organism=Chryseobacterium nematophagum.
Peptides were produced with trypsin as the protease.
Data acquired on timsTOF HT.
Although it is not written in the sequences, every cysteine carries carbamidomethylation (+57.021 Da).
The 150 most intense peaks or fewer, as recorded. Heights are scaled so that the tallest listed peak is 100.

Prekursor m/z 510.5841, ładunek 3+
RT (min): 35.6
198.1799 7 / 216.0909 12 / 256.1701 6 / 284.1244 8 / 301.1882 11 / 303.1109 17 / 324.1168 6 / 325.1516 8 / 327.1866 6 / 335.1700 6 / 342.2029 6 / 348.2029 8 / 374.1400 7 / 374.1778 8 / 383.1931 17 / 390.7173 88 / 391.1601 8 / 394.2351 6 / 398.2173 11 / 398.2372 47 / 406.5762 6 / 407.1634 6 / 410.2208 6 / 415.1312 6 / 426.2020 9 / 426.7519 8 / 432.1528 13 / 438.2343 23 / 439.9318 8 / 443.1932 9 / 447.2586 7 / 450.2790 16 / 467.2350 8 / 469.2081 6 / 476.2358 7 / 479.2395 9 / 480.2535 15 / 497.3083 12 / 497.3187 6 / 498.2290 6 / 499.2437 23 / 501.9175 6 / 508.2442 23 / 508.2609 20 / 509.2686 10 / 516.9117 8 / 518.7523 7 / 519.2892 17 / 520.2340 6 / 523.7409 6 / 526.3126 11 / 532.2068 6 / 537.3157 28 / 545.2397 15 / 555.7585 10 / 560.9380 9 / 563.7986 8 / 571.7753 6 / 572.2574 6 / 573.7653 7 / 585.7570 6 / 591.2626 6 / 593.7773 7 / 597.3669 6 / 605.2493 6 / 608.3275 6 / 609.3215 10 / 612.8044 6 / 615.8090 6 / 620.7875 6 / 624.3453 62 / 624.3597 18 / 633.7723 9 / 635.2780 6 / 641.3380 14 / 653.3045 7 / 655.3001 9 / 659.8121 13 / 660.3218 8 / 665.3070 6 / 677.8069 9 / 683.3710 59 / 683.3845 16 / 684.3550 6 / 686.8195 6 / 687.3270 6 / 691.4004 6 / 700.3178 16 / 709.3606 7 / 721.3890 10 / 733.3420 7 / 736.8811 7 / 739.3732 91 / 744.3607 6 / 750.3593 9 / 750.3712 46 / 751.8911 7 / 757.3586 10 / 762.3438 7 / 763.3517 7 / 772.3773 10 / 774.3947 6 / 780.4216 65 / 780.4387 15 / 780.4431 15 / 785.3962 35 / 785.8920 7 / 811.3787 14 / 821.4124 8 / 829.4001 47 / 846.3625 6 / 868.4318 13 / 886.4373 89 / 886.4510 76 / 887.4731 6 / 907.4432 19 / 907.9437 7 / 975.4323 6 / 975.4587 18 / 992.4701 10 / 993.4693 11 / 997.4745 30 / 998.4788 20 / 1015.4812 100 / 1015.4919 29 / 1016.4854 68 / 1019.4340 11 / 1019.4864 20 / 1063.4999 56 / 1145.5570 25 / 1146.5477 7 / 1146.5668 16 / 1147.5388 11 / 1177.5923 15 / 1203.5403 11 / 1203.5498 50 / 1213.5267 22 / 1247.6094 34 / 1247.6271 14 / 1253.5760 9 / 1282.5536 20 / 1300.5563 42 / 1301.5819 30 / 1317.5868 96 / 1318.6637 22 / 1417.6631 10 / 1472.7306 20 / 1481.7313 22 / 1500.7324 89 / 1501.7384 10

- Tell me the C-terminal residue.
  The residue is arginine (R).

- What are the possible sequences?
  LVNGMEFDSSFKR (confidence 0.99)

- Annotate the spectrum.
  1015.4812 -> y8, 1317.5868 -> y11, 739.3732 -> y6, 886.4373 -> y7, 1016.4854 -> y8 iso1, 624.3453 -> y5, 1203.5498 -> y10, 1300.5563 -> y11-NH3, 997.4745 -> y8-H2O, 537.3157 -> y4, 499.2437 -> y8-H2O++, 508.2442 -> y8++, 998.4788 -> y8-H2O iso1, 303.1109 -> int. NGM, 450.2790 -> y3, 700.3178 -> y12-NH3++, 868.4318 -> y7-H2O, 432.1528 -> int. NGME, 573.7653 -> y9++, 975.4323 -> b9-H2O